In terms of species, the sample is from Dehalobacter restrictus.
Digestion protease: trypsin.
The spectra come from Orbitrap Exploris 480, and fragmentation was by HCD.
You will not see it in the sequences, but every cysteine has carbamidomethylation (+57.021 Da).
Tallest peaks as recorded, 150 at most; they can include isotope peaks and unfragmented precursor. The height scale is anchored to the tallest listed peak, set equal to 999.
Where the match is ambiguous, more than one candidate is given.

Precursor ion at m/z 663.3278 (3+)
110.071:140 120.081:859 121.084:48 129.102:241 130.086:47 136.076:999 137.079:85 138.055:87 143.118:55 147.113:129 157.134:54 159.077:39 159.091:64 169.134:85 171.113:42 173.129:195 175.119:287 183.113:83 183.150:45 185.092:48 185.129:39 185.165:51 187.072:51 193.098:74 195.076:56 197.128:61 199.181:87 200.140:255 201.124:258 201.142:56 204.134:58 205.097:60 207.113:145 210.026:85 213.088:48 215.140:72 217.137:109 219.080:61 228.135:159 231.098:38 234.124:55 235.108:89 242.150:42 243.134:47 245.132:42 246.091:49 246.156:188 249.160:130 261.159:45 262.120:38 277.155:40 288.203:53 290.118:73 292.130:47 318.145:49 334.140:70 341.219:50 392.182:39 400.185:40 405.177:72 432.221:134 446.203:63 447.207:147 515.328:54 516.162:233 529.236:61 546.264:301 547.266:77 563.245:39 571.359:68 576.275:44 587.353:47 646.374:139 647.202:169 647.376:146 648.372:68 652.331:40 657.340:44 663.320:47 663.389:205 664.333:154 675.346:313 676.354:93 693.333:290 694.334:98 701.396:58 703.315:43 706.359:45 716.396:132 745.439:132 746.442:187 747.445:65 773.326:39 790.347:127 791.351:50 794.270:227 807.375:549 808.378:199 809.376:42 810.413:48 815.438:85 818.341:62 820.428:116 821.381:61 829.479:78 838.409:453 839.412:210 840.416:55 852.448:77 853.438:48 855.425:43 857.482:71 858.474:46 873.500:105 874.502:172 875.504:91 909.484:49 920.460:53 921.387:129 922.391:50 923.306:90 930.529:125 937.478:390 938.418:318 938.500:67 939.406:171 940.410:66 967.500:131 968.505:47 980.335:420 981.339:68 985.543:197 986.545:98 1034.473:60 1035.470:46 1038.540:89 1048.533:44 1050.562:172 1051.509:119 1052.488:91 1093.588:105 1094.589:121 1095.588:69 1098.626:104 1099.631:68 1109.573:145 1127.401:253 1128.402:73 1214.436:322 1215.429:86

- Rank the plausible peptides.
  KFNEGVYVLMNFNGEAR
Match probability: 0.99
Runners-up: -

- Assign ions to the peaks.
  [(175.119, "y1"), (246.156, "y2"), (432.221, "y4"), (546.264, "y5"), (693.333, "y6"), (807.375, "y7"), (938.418, "y8"), (1051.509, "y9"), (576.275, "b5"), (675.346, "b6"), (838.409, "b7"), (937.478, "b8"), (1050.562, "b9"), (529.236, "y5-17"), (790.347, "y7-17"), (921.387, "y8-17"), (1034.473, "y9-17"), (657.340, "b6-18"), (821.381, "b7-17"), (920.460, "b8-17"), (810.413, "a7"), (909.484, "a8"), (400.185, "NEGV internal"), (120.081, "immonium F"), (136.076, "immonium Y"), (121.084, "immonium F isotope"), (137.079, "immonium Y isotope"), (547.266, "y5 isotope"), (676.354, "b6 isotope"), (694.334, "y6 isotope"), (791.351, "y7-17 isotope"), (808.378, "y7 isotope"), (809.376, "y7 2nd isotope"), (839.412, "b7 isotope"), (840.416, "b7 2nd isotope"), (922.391, "y8-17 isotope"), (1035.470, "y9-17 isotope")]
Apparently also in the isolation window: ETGYQVMNLLR, charge 2, m/z 662.34; its peaks: b2 231.098, y2 288.203, y4 515.328, y5 646.374, y6 745.439, y7 873.500, y9 1093.588